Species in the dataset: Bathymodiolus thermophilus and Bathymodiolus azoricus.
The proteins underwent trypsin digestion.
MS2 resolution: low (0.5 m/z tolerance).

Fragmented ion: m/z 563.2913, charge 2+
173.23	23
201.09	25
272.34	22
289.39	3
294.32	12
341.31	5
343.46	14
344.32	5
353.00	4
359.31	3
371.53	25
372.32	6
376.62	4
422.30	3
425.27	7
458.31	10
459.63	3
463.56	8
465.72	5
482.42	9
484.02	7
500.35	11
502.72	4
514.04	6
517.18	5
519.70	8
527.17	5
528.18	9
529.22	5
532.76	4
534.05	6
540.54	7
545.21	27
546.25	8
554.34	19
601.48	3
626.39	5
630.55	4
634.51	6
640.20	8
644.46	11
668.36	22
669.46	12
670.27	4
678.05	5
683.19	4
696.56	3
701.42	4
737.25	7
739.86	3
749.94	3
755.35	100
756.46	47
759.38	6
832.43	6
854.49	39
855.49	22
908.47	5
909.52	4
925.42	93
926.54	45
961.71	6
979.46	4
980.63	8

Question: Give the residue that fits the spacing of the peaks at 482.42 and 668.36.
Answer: Measured gap 185.94 versus residue mass 186.08: a match to tryptophan (W).

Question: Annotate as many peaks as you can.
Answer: 294.32 y2; 425.27 y3; 482.42 y4; 668.36 y5; 755.35 y6; 854.49 y7; 925.42 y8; 201.09 b2; 272.34 b3; 371.53 b4; 458.31 b5; 644.46 b6; 701.42 b7; 832.43 b8; 979.46 b9; 908.47 y8-NH3; 626.39 b6-H2O; 173.23 a2; 343.46 a4; 554.34 prec-H2O++; 669.46 y5 isotope; 756.46 y6 isotope; 855.49 y7 isotope; 926.54 y8 isotope

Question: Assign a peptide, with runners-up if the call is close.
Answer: SLAVSWGMFK, very high, 99%